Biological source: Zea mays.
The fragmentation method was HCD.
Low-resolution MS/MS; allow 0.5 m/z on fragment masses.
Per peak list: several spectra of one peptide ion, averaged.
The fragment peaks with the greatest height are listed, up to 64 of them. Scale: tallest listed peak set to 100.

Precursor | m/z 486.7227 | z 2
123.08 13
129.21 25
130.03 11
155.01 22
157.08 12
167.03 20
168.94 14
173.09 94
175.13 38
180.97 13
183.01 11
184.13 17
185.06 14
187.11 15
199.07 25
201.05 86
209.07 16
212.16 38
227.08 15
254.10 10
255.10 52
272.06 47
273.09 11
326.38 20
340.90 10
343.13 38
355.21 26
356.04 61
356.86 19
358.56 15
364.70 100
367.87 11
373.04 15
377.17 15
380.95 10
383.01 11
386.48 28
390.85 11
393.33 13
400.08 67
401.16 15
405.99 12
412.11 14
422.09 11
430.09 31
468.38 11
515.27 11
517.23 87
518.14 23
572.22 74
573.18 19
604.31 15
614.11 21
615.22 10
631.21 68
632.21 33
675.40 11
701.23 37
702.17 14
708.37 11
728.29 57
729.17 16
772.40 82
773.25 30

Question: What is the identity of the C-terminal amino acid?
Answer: R, that is, arginine.

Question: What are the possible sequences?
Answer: AEAEGDGAPR
Probability correct: 0.99

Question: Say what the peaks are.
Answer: a2 173.09 | b2 201.05 | y8 772.40 | y6 572.22 | y4 400.08 | b3 or y2 272.06 | y3 343.13 | y1 175.13 | y7 701.23 | y8+i 773.25 | b4 401.16 | a4 373.04 | y7+i 702.17 | y1-18 157.08 | b4-18 383.01 | b2-18 183.01 | y5 515.27 | b3-18 or y2-18 254.10

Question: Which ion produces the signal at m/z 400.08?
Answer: What appears at m/z 400.08 is y4, namely the last 4 residues (GAPR), charge 1+.

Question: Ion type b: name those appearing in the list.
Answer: b2 and b4.